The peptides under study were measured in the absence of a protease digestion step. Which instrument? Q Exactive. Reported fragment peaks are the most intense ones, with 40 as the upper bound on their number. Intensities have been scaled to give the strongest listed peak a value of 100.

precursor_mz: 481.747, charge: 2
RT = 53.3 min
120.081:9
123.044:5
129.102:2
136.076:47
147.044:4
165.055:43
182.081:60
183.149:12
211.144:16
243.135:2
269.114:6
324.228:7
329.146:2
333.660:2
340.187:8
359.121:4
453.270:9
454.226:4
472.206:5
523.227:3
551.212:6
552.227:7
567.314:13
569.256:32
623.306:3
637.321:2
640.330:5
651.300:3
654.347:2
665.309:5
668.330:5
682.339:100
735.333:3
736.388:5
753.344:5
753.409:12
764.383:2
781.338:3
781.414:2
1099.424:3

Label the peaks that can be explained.
| m/z | ion |
|---|---|
| 182.081 | y1 |
| 211.144 | b2 |
| 324.228 | b3 |
| 453.270 | b4 |
| 567.314 | b5 |
| 682.339 | b6 |
| 781.414 | b7 |
| 665.309 | b6-NH3 |
| 764.383 | b7-NH3 |
| 183.149 | a2 |
| 654.347 | a6 |
| 753.409 | a7 |
| 243.135 | internal IE |
| 329.146 | internal NDV |
| 340.187 | internal PIE |
| 359.121 | internal END |
| 454.226 | internal PIEN |
| 472.206 | internal IEND |
| 569.256 | internal PIEND |
| 136.076 | imm. Y |

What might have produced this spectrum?
#1 LPIENDVY | 99%